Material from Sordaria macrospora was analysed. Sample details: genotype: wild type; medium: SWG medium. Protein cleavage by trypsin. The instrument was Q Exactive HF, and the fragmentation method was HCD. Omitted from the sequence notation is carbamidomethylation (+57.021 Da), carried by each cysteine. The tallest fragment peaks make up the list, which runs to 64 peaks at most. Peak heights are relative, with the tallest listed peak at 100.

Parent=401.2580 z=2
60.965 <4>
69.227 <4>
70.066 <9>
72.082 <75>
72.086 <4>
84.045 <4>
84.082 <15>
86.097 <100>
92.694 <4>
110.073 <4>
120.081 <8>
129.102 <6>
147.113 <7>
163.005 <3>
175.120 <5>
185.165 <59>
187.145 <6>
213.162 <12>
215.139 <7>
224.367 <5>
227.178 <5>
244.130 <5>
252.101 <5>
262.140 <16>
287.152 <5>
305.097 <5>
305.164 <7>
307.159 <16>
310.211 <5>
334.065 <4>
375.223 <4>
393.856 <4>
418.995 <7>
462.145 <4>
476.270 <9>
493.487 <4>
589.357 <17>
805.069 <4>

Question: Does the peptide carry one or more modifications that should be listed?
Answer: Yes (formylation on S6).

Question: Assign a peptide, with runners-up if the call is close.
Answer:
#1 VLLTLS[+27.9949]K 90%

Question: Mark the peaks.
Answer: 147.11 [y1], 262.14 [y2], 375.22 [y3], 476.27 [y4], 589.36 [y5], 213.16 [b2], 129.10 [y1-H2O], 244.13 [y2-H2O], 185.17 [a2], 187.15 [int(LT-CO)], 215.14 [int(LT)], 227.18 [int(LL)], 72.08 [imm. V], 84.08 [imm. K-NH3], 86.10 [imm. L/I]